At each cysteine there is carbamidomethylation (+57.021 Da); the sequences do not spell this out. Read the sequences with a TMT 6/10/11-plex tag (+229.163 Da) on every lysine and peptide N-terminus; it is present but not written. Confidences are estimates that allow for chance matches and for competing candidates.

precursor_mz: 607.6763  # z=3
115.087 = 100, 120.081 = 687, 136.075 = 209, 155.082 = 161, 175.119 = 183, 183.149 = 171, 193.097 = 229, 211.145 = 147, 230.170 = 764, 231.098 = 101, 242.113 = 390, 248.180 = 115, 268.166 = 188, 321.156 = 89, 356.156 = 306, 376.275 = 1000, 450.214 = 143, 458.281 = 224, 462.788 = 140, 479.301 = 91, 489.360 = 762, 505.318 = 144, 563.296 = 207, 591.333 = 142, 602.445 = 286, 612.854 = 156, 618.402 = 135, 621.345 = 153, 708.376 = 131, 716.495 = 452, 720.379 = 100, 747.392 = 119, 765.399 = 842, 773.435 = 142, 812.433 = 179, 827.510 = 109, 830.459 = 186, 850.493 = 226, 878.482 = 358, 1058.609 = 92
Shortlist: unassigned

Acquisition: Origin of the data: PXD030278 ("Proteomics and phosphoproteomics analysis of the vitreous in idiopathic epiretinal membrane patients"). The sample under study is from Homo sapiens. Recorded for this sample: material: vitreous humor. Protease: trypsin. Acquisition details: instrument Orbitrap Exploris 480, fragmentation HCD.